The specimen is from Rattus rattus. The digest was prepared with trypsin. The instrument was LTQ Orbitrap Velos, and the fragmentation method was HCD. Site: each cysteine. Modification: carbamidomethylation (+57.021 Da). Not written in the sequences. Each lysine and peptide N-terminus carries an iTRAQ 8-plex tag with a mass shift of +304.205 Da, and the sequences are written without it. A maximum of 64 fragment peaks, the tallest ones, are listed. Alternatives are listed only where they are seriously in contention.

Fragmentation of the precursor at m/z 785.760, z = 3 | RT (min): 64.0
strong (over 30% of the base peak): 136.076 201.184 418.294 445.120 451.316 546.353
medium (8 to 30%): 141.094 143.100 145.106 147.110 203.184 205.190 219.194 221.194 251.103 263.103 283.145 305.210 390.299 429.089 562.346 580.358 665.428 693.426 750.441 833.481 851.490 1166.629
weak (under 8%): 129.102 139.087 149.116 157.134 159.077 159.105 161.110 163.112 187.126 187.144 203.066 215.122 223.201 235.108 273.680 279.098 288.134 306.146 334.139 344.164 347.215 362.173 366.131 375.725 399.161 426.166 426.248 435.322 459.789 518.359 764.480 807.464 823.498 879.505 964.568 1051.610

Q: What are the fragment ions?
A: 451.32 (y1 +K) | 580.36 (y2 +E) | 764.48 (y4 +AL) | 879.51 (y5 +D) | 418.29 (b1 +I) | 546.35 (b2 +Q) | 693.43 (b3 +F) | 750.44 (b4 +G) | 851.49 (b5 +T) | 964.57 (b6 +L) | 1051.61 (b7 +S) | 1166.63 (b8 +D) | 562.35 (y2-H2O) | 833.48 (b5-H2O) | 390.30 (a1) | 518.36 (a2) | 665.43 (a3) | 823.50 (a5) | 159.08 (internal-GT) | 203.07 (internal-SD) | 235.11 (internal-FD-CO) | 251.10 (internal-DY-CO) | 263.10 (internal-FD) | 279.10 (internal-DY) | 288.13 (internal-FGT-H2O) | 306.15 (internal-FGT) | 334.14 (internal-FDA) | 366.13 (internal-SDY) | 426.17 (internal-DYF) | 136.08 (Imm-Y) | 305.21 (tag ion)

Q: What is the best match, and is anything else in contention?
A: IQFGTLSDYFDALEK 99%

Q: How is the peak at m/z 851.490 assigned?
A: m/z 851.490 corresponds to b5, i.e. the first 5 residues (IQFGT), charge 1+.

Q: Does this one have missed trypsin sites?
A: There are none.

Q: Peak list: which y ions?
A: y1, y2, y4 and y5.

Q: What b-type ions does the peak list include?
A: b1, b2, b3, b4, b5, b6, b7 and b8.